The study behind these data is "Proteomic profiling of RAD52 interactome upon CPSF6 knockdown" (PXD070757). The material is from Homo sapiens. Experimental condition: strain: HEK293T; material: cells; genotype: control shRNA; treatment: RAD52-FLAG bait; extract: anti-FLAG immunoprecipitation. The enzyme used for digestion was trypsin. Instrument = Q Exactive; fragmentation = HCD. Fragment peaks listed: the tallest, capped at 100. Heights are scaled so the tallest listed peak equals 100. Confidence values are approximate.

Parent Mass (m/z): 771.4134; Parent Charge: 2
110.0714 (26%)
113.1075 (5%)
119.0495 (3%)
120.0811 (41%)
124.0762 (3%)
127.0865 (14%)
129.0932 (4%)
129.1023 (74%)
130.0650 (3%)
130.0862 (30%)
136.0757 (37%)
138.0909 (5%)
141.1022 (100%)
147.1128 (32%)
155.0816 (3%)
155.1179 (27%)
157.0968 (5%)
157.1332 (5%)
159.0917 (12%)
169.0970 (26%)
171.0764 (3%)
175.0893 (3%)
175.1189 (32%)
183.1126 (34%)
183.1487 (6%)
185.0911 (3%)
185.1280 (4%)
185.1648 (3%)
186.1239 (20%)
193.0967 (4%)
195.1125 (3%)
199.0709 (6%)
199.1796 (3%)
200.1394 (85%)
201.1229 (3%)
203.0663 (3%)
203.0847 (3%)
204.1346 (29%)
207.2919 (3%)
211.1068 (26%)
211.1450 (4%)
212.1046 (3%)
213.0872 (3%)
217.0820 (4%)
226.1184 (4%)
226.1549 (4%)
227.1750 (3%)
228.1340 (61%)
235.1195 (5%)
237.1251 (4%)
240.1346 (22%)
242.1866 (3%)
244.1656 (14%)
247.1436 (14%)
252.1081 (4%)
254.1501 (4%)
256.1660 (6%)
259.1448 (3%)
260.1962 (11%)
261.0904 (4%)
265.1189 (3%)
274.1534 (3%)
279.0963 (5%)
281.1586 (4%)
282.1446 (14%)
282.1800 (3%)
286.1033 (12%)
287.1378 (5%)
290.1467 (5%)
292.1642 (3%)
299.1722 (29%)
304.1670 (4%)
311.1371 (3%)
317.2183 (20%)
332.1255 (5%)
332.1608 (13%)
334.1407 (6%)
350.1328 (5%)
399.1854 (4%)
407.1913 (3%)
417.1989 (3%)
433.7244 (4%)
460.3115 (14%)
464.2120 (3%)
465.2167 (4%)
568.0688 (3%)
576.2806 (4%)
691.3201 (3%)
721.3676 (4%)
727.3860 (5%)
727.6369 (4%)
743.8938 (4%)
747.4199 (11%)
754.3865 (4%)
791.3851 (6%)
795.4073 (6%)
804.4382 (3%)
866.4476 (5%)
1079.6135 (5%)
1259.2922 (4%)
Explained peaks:
m/z 147.1128: y1
m/z 260.1962: y2
m/z 460.3115: y4
m/z 747.4199: y7
m/z 292.1642: b2
m/z 464.2120: b3
m/z 795.4073: b6
m/z 866.4476: b7
m/z 433.7244: b7^2
m/z 129.1023: y1-H2O
m/z 130.0862: y1-NH3
m/z 242.1866: y2-H2O
m/z 274.1534: b2-H2O
m/z 120.0811: imm F
m/z 136.0757: imm Y
Possible sequences:
- KYD[Carbamidomethyl]AFLASESLIK	tentative
- K[Carbamidomethyl]YDAFLASESLIK	speculative
The peaks do not settle the modification site.